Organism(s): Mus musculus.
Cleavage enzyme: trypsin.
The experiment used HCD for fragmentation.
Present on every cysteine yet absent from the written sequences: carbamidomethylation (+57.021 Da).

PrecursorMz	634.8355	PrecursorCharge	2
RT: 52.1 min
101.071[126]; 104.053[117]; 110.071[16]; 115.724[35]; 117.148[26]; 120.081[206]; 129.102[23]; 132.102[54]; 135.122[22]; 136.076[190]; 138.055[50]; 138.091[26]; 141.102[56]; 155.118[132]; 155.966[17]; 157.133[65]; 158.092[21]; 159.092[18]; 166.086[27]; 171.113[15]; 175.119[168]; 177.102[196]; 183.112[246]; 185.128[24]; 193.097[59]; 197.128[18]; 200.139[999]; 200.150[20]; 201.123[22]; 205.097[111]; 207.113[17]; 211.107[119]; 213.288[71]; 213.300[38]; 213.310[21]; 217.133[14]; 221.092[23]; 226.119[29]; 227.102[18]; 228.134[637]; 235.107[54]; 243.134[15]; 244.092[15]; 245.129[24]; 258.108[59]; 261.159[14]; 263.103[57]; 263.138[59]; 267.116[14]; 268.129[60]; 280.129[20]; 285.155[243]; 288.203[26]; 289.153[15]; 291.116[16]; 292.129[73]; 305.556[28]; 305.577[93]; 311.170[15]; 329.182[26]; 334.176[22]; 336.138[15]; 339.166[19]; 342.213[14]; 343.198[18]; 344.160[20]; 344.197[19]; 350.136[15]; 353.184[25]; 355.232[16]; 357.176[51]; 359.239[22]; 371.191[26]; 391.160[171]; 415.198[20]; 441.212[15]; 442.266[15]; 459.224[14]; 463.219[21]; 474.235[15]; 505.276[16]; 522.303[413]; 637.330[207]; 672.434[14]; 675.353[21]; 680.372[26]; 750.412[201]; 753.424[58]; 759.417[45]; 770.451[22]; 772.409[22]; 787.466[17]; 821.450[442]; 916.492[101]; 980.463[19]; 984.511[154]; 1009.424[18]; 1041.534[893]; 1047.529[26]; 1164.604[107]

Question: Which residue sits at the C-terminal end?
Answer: Arginine, symbol R.

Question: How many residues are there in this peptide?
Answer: 11 residues.

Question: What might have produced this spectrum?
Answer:
1. NLGYALDYALR 0.99

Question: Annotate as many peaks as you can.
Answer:
136.076	immonium Y
157.133	int. AL-CO
158.092	y1-NH3
171.113	int. LG
175.119	y1
185.128	int. AL
193.097	int. GY-CO
200.139	a2
207.113	int. YA-CO
211.107	b2-NH3
221.092	int. GY
228.134	b2
235.107	int. YA
268.129	b3-NH3
285.155	b3
288.203	y2
292.129	int. GYA
334.176	int. LGY
342.213	y3-NH3
350.136	int. DYA
359.239	y3
463.219	int. YALD
505.276	y4-NH3
522.303	y4
637.330	y5
750.412	y6
821.450	y7
984.511	y8
1041.534	y9